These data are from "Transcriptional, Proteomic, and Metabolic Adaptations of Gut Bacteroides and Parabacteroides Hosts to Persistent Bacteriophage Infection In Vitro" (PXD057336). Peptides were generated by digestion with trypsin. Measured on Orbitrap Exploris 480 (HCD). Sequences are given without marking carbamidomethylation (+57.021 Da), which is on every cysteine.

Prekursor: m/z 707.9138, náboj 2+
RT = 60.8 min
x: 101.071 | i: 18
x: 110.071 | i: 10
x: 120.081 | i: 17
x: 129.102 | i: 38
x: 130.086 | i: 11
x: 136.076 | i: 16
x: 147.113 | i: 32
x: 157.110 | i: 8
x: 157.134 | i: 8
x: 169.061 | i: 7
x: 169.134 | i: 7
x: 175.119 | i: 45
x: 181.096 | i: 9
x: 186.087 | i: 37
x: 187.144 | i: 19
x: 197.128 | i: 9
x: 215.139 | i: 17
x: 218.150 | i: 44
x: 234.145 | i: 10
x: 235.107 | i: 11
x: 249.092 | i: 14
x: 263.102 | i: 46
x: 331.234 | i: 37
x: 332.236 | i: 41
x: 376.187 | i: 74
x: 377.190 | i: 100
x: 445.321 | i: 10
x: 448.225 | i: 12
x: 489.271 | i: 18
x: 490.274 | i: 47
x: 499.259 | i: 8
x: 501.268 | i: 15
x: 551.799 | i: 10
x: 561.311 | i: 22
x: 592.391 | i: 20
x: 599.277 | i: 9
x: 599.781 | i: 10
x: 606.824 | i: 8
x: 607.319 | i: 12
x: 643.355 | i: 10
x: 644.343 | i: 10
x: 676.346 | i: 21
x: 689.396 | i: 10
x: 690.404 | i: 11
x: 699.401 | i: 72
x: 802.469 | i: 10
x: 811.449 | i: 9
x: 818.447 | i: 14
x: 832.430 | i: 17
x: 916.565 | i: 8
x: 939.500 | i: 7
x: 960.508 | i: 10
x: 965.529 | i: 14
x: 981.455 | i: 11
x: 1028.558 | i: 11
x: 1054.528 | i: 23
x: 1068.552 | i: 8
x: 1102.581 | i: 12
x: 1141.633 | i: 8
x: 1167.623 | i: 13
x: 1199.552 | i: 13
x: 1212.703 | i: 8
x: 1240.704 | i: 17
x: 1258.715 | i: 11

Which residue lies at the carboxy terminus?
The residue is arginine (R).

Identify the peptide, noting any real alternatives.
- RAAAELGYPVIVR, 0.99

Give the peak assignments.
ion	m/z
Imm-Y	136.076
y1-H2O	157.110
y1	175.119
b5	499.259
p-NH3++	699.401
b8	832.430
y8	916.565
b10	1028.558
b11	1141.633
a12	1212.703
b12	1240.704
y12	1258.715

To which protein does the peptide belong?
Carbamoyl-phosphate synthase large chain (carB_2, A0A6N3B7T6, Parabacteroides distasonis), residues 155 to 167; number of other genes with the same peptide: 6.

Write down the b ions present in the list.
b5, b8, b10, b11 and b12.

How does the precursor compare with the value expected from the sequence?
The calculated m/z equals 707.9119; accordingly, the error equals +2.7 ppm.

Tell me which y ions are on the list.
y1, y8 and y12.